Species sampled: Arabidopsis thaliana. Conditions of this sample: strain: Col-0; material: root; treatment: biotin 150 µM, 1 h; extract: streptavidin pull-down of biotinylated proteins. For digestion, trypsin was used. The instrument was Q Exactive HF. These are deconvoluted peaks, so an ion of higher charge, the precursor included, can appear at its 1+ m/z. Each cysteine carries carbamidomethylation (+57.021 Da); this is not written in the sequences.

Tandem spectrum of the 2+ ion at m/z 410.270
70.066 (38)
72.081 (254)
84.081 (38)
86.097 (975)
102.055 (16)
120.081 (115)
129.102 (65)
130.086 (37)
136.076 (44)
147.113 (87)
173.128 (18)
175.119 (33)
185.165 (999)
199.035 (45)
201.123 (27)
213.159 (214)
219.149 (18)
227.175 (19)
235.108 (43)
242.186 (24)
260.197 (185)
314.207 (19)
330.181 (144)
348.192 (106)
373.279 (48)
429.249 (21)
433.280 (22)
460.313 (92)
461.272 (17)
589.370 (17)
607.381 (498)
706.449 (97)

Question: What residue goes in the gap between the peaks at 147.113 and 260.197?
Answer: Gap 113.084: leucine or isoleucine (L/I), residue mass 113.084.

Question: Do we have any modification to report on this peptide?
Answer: No, none to report.

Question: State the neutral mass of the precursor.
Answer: 818.525 Da, i.e. (m/z − 1.00728) × 2.

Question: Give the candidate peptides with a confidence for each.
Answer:
#1 LVFSILK [0.99]

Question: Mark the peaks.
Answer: imm(V) at 72.081, imm(K-NH3) at 84.081, imm(L/I) at 86.097, imm(F) at 120.081, y1-H2O at 129.102, y1-NH3 at 130.086, y1 at 147.113, SI-CO internal at 173.128, a2 at 185.165, SI internal at 201.123, b2 at 213.159, IL internal at 227.175, FS internal at 235.108, y2-H2O at 242.186, y2 at 260.197, SIL internal at 314.207, FSI-H2O internal at 330.181, FSI internal at 348.192, y3 at 373.279, b4-H2O at 429.249, y4 at 460.313, FSIL internal at 461.272, y5-H2O at 589.370, y5 at 607.381, y6 at 706.449

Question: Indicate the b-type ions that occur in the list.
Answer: b2.

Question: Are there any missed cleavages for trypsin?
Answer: No.

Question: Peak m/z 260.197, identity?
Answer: That peak, m/z 260.197, is y2: the last 2 residues (LK), charge 1+.

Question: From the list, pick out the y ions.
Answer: y1, y2, y3, y4, y5 and y6.